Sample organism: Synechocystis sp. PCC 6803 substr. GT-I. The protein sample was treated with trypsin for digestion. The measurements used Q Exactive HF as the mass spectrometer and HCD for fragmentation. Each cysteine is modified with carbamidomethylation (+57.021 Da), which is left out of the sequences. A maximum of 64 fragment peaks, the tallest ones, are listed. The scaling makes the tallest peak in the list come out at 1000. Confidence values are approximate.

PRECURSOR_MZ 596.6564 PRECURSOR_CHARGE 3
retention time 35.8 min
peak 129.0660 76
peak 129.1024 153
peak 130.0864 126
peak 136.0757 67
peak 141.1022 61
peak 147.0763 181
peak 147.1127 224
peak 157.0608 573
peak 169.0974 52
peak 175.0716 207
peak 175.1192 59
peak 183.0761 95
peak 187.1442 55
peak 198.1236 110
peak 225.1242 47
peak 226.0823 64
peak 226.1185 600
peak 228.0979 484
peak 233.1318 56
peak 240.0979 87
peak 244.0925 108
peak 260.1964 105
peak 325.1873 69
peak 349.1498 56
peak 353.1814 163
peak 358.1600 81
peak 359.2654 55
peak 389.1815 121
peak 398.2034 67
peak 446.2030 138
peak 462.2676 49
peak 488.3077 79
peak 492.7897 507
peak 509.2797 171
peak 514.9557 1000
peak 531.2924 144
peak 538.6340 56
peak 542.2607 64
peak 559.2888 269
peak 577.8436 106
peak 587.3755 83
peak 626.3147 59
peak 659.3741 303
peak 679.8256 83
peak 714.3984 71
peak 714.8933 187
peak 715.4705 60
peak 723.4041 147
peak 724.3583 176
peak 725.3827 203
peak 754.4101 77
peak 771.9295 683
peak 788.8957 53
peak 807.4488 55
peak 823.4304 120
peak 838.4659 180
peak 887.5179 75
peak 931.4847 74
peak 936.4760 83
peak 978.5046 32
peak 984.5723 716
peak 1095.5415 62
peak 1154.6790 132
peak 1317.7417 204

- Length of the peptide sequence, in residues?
  Number of residues: 17.

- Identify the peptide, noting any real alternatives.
  - SSAPQYGLPGDKVEVIK | confident

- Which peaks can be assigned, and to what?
  147.1127 [y1], 260.1964 [y2], 359.2654 [y3], 488.3077 [y4], 587.3755 [y5], 715.4705 [y6], 887.5179 [y8], 984.5723 [y9], 492.7897 [y9++], 1154.6790 [y11], 577.8436 [y11++], 1317.7417 [y12], 659.3741 [y12++], 723.4041 [y13++], 771.9295 [y14++], 514.9557 [y14+++], 807.4488 [y15++], 538.6340 [y15+++], 175.0716 [b2], 129.1024 [y1-H2O], 130.0864 [y1-NH3], 714.3984 [y13-H2O++], 714.8933 [y13-NH3++], 157.0608 [b2-H2O], 228.0979 [b3-H2O], 147.0763 [a2], 141.1022 [internal-AP-CO], 169.0974 [internal-AP], 198.1236 [internal-PQ-CO], 226.1185 [internal-PQ], 325.1873 [internal-GLPG], 349.1498 [internal-QYG], 389.1815 [internal-PQY], 398.2034 [internal-PGDK], 446.2030 [internal-PQYG], 559.2888 [internal-PQYGL], 626.3147 [internal-PGDKVE], 136.0757 [immonium Y]